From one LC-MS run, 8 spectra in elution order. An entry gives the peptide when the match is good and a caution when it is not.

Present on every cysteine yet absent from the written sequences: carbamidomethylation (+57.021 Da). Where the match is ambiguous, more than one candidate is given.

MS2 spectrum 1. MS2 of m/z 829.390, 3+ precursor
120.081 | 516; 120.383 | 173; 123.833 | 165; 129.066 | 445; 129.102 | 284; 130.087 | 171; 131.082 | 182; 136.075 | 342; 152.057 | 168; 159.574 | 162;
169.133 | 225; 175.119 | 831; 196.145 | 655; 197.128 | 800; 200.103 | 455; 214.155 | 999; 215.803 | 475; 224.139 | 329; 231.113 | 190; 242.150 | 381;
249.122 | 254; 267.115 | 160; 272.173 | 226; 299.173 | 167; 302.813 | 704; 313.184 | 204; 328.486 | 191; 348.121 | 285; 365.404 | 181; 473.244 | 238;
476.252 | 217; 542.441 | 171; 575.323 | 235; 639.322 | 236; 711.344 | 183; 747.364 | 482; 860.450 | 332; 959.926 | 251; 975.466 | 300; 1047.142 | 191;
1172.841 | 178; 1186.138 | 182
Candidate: QLAQQLSMEFYDSDQEIERR (0.60)
Assigned peaks:
120.081 | 516 (F immonium); 120.383 | 173 (unknown); 123.833 | 165 (unknown); 129.066 | 445 (unknown); 129.102 | 284 (unknown); 130.087 | 171 (unknown); 131.082 | 182 (unknown); 136.075 | 342 (Y immonium); 152.057 | 168 (unknown); 159.574 | 162 (unknown);
169.133 | 225 (unknown); 175.119 | 831 (y(1)); 196.145 | 655 (unknown); 197.128 | 800 (unknown); 200.103 | 455 (unknown); 214.155 | 999 (a(2)); 215.803 | 475 (unknown); 224.139 | 329 (b(2)-H2O); 231.113 | 190 (unknown); 242.150 | 381 (b(2));
249.122 | 254 (unknown); 267.115 | 160 (unknown); 272.173 | 226 (unknown); 299.173 | 167 (unknown); 302.813 | 704 (unknown); 313.184 | 204 (b(3)); 328.486 | 191 (unknown); 348.121 | 285 (internal SME); 365.404 | 181 (unknown); 473.244 | 238 (y(7)++);
476.252 | 217 (unknown); 542.441 | 171 (unknown); 575.323 | 235 (unknown); 639.322 | 236 (unknown); 711.344 | 183 (unknown); 747.364 | 482 (unknown); 860.450 | 332 (unknown); 959.926 | 251 (unknown); 975.466 | 300 (unknown); 1047.142 | 191 (unknown);
1172.841 | 178 (unknown); 1186.138 | 182 (unknown)

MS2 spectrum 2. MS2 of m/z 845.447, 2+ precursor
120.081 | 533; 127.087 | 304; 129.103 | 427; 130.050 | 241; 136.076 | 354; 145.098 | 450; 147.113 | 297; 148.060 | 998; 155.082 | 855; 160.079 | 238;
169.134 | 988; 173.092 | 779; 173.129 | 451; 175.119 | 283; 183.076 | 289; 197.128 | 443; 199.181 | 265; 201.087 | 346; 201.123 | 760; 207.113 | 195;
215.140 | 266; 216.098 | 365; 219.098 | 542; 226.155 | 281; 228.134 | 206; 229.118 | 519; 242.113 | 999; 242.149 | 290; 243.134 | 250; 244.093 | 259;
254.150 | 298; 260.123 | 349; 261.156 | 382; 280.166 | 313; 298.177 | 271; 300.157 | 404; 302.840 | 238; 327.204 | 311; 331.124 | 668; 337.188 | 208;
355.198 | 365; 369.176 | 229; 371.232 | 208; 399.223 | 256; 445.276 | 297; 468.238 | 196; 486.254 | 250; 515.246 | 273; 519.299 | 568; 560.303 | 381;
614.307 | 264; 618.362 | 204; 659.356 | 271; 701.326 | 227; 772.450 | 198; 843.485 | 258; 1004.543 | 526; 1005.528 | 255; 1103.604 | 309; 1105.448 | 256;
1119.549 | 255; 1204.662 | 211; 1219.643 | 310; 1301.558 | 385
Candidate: TASISGACVALVDALNK (0.99)
Explained intensity: 30%
Protein match: Ribonuclease PH (rph, B4F0W3)
Position in protein: 127-143
Assigned peaks:
120.081 | 533 (unknown); 127.087 | 304 (unknown); 129.103 | 427 (y(1)-H2O); 130.050 | 241 (unknown); 136.076 | 354 (unknown); 145.098 | 450 (a(2)); 147.113 | 297 (y(1)); 148.060 | 998 (unknown); 155.082 | 855 (b(2)-H2O); 160.079 | 238 (unknown);
169.134 | 988 (unknown); 173.092 | 779 (b(2)); 173.129 | 451 (unknown); 175.119 | 283 (unknown); 183.076 | 289 (unknown); 197.128 | 443 (unknown); 199.181 | 265 (unknown); 201.087 | 346 (unknown); 201.123 | 760 (unknown); 207.113 | 195 (unknown);
215.140 | 266 (unknown); 216.098 | 365 (internal SGA); 219.098 | 542 (unknown); 226.155 | 281 (unknown); 228.134 | 206 (unknown); 229.118 | 519 (unknown); 242.113 | 999 (b(3)-H2O); 242.149 | 290 (unknown); 243.134 | 250 (unknown); 244.093 | 259 (unknown);
254.150 | 298 (unknown); 260.123 | 349 (b(3)); 261.156 | 382 (y(2)); 280.166 | 313 (unknown); 298.177 | 271 (unknown); 300.157 | 404 (internal DAL); 302.840 | 238 (unknown); 327.204 | 311 (unknown); 331.124 | 668 (unknown); 337.188 | 208 (unknown);
355.198 | 365 (b(4)-H2O); 369.176 | 229 (unknown); 371.232 | 208 (unknown); 399.223 | 256 (internal ALVD); 445.276 | 297 (y(4)); 468.238 | 196 (unknown); 486.254 | 250 (unknown); 515.246 | 273 (unknown); 519.299 | 568 (unknown); 560.303 | 381 (y(5));
614.307 | 264 (unknown); 618.362 | 204 (unknown); 659.356 | 271 (unknown); 701.326 | 227 (unknown); 772.450 | 198 (y(7)); 843.485 | 258 (y(8)); 1004.543 | 526 (unknown); 1005.528 | 255 (unknown); 1103.604 | 309 (unknown); 1105.448 | 256 (unknown);
1119.549 | 255 (unknown); 1204.662 | 211 (unknown); 1219.643 | 310 (unknown); 1301.558 | 385 (unknown)
Apparently also in the isolation window: MTGPVTVGETVVMQIK/2 at m/z 845.45, with 519.299 [y(4)], 618.362 [y(5)], 1004.543 [y(9)], 1204.662 [y(11)]

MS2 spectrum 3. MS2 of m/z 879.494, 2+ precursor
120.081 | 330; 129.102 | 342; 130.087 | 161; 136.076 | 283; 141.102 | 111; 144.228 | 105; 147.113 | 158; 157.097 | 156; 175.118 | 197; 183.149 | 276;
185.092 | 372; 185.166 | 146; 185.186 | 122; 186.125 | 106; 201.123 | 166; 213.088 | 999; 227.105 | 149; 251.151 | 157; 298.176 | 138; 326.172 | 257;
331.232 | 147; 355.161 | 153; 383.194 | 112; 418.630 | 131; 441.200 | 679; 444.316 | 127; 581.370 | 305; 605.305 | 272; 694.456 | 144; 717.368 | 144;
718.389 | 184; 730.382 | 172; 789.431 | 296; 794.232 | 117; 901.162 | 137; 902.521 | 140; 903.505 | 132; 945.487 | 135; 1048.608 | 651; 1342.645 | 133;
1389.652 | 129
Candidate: GVIPDIDPEQIHLAIK (0.90)
Explained intensity: 33%
Protein match: PhoH-like protein (PMI0446, B4EV27)
Position in protein: 81-96
Assigned peaks:
120.081 | 330 (unknown); 129.102 | 342 (a(2)); 130.087 | 161 (y(1)-NH3); 136.076 | 283 (unknown); 141.102 | 111 (unknown); 144.228 | 105 (unknown); 147.113 | 158 (y(1)); 157.097 | 156 (b(2)); 175.118 | 197 (unknown); 183.149 | 276 (unknown);
185.092 | 372 (unknown); 185.166 | 146 (unknown); 185.186 | 122 (unknown); 186.125 | 106 (unknown); 201.123 | 166 (unknown); 213.088 | 999 (unknown); 227.105 | 149 (unknown); 251.151 | 157 (unknown); 298.176 | 138 (unknown); 326.172 | 257 (internal IPD);
331.232 | 147 (y(3)); 355.161 | 153 (internal PEQ); 383.194 | 112 (unknown); 418.630 | 131 (unknown); 441.200 | 679 (unknown); 444.316 | 127 (y(4)); 581.370 | 305 (y(5)); 605.305 | 272 (internal PEQIH); 694.456 | 144 (y(6)); 717.368 | 144 (unknown);
718.389 | 184 (internal PEQIHL); 730.382 | 172 (unknown); 789.431 | 296 (unknown); 794.232 | 117 (unknown); 901.162 | 137 (unknown); 902.521 | 140 (unknown); 903.505 | 132 (unknown); 945.487 | 135 (unknown); 1048.608 | 651 (y(9)); 1342.645 | 133 (unknown);
1389.652 | 129 (unknown)

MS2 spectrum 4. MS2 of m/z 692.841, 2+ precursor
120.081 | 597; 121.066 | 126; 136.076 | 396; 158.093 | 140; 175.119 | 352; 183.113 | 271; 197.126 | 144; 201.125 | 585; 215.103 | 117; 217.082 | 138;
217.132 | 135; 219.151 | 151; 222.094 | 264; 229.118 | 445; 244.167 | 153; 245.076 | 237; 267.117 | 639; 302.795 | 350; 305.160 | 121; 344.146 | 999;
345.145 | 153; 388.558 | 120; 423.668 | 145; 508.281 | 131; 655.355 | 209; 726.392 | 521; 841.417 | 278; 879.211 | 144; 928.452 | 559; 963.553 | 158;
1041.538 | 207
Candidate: LDDLSDAFSVFR (0.99)
Explained intensity: 56%
Protein match: Succinate dehydrogenase iron-sulfur subunit (sdhB, B4ESQ8)
Position in protein: 194-205
Assigned peaks:
120.081 | 597 (F immonium); 121.066 | 126 (unknown); 136.076 | 396 (unknown); 158.093 | 140 (y(1)-NH3); 175.119 | 352 (y(1)); 183.113 | 271 (unknown); 197.126 | 144 (unknown); 201.125 | 585 (a(2)); 215.103 | 117 (unknown); 217.082 | 138 (unknown);
217.132 | 135 (unknown); 219.151 | 151 (unknown); 222.094 | 264 (unknown); 229.118 | 445 (b(2)); 244.167 | 153 (unknown); 245.076 | 237 (unknown); 267.117 | 639 (unknown); 302.795 | 350 (unknown); 305.160 | 121 (y(2)-NH3); 344.146 | 999 (b(3));
345.145 | 153 (unknown); 388.558 | 120 (unknown); 423.668 | 145 (unknown); 508.281 | 131 (unknown); 655.355 | 209 (y(5)); 726.392 | 521 (y(6)); 841.417 | 278 (y(7)); 879.211 | 144 (unknown); 928.452 | 559 (y(8)); 963.553 | 158 (unknown);
1041.538 | 207 (y(9))

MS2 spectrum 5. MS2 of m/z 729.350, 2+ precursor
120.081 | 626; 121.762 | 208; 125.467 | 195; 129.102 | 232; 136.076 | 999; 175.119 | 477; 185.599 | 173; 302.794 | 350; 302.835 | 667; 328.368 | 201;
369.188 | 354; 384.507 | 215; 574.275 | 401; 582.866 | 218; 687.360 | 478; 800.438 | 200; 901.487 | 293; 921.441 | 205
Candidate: MDYFTLLGMPNR (0.90)
Explained intensity: 59%
Protein match: Co-chaperone protein HscB (hscB, B4EZU5)
Position in protein: 1-12
Assigned peaks:
120.081 | 626 (F immonium); 121.762 | 208 (unknown); 125.467 | 195 (unknown); 129.102 | 232 (unknown); 136.076 | 999 (Y immonium); 175.119 | 477 (y(1)); 185.599 | 173 (unknown); 302.794 | 350 (unknown); 302.835 | 667 (unknown); 328.368 | 201 (unknown);
369.188 | 354 (y(3)-NH3); 384.507 | 215 (unknown); 574.275 | 401 (y(5)); 582.866 | 218 (unknown); 687.360 | 478 (y(6)); 800.438 | 200 (y(7)); 901.487 | 293 (y(8)); 921.441 | 205 (unknown)

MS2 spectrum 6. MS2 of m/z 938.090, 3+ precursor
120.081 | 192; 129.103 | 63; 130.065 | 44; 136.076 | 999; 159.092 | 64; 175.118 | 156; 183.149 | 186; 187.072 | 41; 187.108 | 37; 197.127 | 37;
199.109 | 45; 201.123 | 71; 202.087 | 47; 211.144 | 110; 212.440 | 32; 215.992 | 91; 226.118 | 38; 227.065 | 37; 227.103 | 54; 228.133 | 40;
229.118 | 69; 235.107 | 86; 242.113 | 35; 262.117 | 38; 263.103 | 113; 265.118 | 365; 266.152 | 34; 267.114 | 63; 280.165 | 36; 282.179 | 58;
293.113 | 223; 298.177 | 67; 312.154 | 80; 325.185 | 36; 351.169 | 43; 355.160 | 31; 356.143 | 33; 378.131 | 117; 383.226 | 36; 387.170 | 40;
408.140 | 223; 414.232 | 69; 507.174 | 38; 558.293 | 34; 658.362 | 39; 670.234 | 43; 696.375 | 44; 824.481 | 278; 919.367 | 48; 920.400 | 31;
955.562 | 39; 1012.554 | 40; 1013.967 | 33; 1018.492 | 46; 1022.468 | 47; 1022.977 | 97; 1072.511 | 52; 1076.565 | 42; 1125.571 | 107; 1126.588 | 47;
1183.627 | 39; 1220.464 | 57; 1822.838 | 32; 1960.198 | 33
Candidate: YEDFDVPEEYREDWDKFNLFR (0.90)
Explained intensity: 64%
Protein match: Na(+)-translocating NADH-quinone reductase subunit F (nqrF, B4EUT9)
Position in protein: 179-199
Assigned peaks:
120.081 | 192 (F immonium); 129.103 | 63 (unknown); 130.065 | 44 (unknown); 136.076 | 999 (Y immonium); 159.092 | 64 (W immonium); 175.118 | 156 (y(1)); 183.149 | 186 (unknown); 187.072 | 41 (unknown); 187.108 | 37 (unknown); 197.127 | 37 (internal VP);
199.109 | 45 (internal PE-CO); 201.123 | 71 (unknown); 202.087 | 47 (unknown); 211.144 | 110 (unknown); 212.440 | 32 (unknown); 215.992 | 91 (unknown); 226.118 | 38 (unknown); 227.065 | 37 (unknown); 227.103 | 54 (internal PE); 228.133 | 40 (internal NL);
229.118 | 69 (unknown); 235.107 | 86 (internal DF-CO); 242.113 | 35 (unknown); 262.117 | 38 (internal FN); 263.103 | 113 (internal DF); 265.118 | 365 (a(2)); 266.152 | 34 (unknown); 267.114 | 63 (unknown); 280.165 | 36 (unknown); 282.179 | 58 (unknown);
293.113 | 223 (b(2)); 298.177 | 67 (unknown); 312.154 | 80 (internal DVP); 325.185 | 36 (unknown); 351.169 | 43 (unknown); 355.160 | 31 (unknown); 356.143 | 33 (internal PEE); 378.131 | 117 (internal DFD); 383.226 | 36 (unknown); 387.170 | 40 (unknown);
408.140 | 223 (b(3)); 414.232 | 69 (unknown); 507.174 | 38 (internal EDFD); 558.293 | 34 (unknown); 658.362 | 39 (unknown); 670.234 | 43 (b(5)); 696.375 | 44 (y(5)); 824.481 | 278 (y(6)); 919.367 | 48 (unknown); 920.400 | 31 (unknown);
955.562 | 39 (unknown); 1012.554 | 40 (unknown); 1013.967 | 33 (y(15)-NH3++); 1018.492 | 46 (unknown); 1022.468 | 47 (y(15)++); 1022.977 | 97 (y(15)++ 13C); 1072.511 | 52 (unknown); 1076.565 | 42 (unknown); 1125.571 | 107 (y(8)); 1126.588 | 47 (unknown);
1183.627 | 39 (unknown); 1220.464 | 57 (unknown); 1822.838 | 32 (unknown); 1960.198 | 33 (unknown)

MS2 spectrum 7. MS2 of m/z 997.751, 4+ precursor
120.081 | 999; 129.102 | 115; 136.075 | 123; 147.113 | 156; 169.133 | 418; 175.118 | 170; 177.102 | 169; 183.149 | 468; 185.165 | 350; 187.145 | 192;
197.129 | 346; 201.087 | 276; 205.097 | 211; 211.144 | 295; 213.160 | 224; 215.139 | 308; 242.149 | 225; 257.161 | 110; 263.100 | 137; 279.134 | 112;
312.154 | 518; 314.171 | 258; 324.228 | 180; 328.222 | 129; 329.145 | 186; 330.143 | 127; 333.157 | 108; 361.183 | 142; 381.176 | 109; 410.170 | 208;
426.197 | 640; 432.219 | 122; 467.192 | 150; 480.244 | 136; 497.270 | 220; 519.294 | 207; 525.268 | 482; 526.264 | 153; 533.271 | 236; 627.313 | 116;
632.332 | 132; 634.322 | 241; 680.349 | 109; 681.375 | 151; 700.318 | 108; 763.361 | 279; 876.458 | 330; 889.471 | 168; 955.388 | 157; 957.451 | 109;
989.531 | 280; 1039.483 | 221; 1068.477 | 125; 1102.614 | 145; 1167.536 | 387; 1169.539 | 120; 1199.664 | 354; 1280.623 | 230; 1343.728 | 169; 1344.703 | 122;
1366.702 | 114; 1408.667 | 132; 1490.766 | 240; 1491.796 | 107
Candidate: VLTCDLHAEQIQGFFDVPVDNVFGSPILLEDMLQK (0.90)
Explained intensity: 54%
Protein match: Ribose-phosphate pyrophosphokinase (prsA, B4EVR3)
Position in protein: 125-159
Assigned peaks:
120.081 | 999 (F immonium); 129.102 | 115 (y(1)-H2O); 136.075 | 123 (unknown); 147.113 | 156 (y(1)); 169.133 | 418 (unknown); 175.118 | 170 (unknown); 177.102 | 169 (unknown); 183.149 | 468 (unknown); 185.165 | 350 (a(2)); 187.145 | 192 (unknown);
197.129 | 346 (unknown); 201.087 | 276 (unknown); 205.097 | 211 (unknown); 211.144 | 295 (unknown); 213.160 | 224 (b(2)); 215.139 | 308 (unknown); 242.149 | 225 (unknown); 257.161 | 110 (y(2)-H2O); 263.100 | 137 (unknown); 279.134 | 112 (unknown);
312.154 | 518 (internal DVP); 314.171 | 258 (unknown); 324.228 | 180 (internal PIL); 328.222 | 129 (unknown); 329.145 | 186 (internal AEQ); 330.143 | 127 (unknown); 333.157 | 108 (internal QGF); 361.183 | 142 (unknown); 381.176 | 109 (unknown); 410.170 | 208 (internal FFD);
426.197 | 640 (internal PVDN); 432.219 | 122 (unknown); 467.192 | 150 (internal GFFD); 480.244 | 136 (unknown); 497.270 | 220 (unknown); 519.294 | 207 (y(4)); 525.268 | 482 (internal PVDNV); 526.264 | 153 (unknown); 533.271 | 236 (unknown); 627.313 | 116 (unknown);
632.332 | 132 (unknown); 634.322 | 241 (y(5)); 680.349 | 109 (unknown); 681.375 | 151 (internal PILLED); 700.318 | 108 (unknown); 763.361 | 279 (y(6)); 876.458 | 330 (y(7)); 889.471 | 168 (unknown); 955.388 | 157 (unknown); 957.451 | 109 (unknown);
989.531 | 280 (y(8)); 1039.483 | 221 (b(9)); 1068.477 | 125 (unknown); 1102.614 | 145 (y(9)); 1167.536 | 387 (b(10)); 1169.539 | 120 (unknown); 1199.664 | 354 (y(10)); 1280.623 | 230 (b(11)); 1343.728 | 169 (y(12)); 1344.703 | 122 (unknown);
1366.702 | 114 (unknown); 1408.667 | 132 (b(12)); 1490.766 | 240 (y(13)); 1491.796 | 107 (unknown)
Apparently also in the isolation window: AEIIAEAEAEVAEIQEQFQSGLVTAGER/3 at m/z 996.83, with 175.118 [y(1)], 201.087 [b(2)], 314.171 [b(3)], 361.183 [y(3)], 432.219 [y(4)], 632.332 [y(6)], 889.471 [y(9)]

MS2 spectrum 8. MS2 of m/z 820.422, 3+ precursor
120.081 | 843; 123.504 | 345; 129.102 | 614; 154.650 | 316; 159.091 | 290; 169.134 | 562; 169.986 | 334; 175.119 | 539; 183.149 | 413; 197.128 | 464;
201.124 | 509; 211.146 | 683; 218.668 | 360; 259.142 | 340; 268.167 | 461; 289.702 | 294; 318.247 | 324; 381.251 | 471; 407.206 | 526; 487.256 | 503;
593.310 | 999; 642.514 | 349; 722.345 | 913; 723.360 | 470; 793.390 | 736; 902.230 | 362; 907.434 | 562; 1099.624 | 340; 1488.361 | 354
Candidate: LPVAPLFETLEDLNNAESVMTR (0.90)
Explained intensity: 63%
Protein match: Phosphoenolpyruvate carboxylase (ppc, B4F183)
Position in protein: 498-519
Assigned peaks:
120.081 | 843 (F immonium); 123.504 | 345 (unknown); 129.102 | 614 (unknown); 154.650 | 316 (unknown); 159.091 | 290 (unknown); 169.134 | 562 (internal PV-CO); 169.986 | 334 (unknown); 175.119 | 539 (y(1)); 183.149 | 413 (a(2)); 197.128 | 464 (internal PV);
201.124 | 509 (unknown); 211.146 | 683 (b(2)); 218.668 | 360 (unknown); 259.142 | 340 (y(2)-NH3); 268.167 | 461 (internal PVA); 289.702 | 294 (unknown); 318.247 | 324 (unknown); 381.251 | 471 (b(4)); 407.206 | 526 (y(3)); 487.256 | 503 (internal PLFE);
593.310 | 999 (y(5)); 642.514 | 349 (unknown); 722.345 | 913 (y(6)); 723.360 | 470 (unknown); 793.390 | 736 (y(7)); 902.230 | 362 (unknown); 907.434 | 562 (y(8)); 1099.624 | 340 (unknown); 1488.361 | 354 (unknown)

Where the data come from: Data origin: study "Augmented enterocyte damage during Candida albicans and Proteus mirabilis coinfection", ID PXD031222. The study covers Candida albicans and Proteus mirabilis HI4320. Conditions of this sample: strain: HI4320; medium: KBM cell culture medium; treatment: none (unconditioned medium); time: 5 h. Enzyme used for proteolysis: trypsin. The peptides were measured on Q Exactive HF.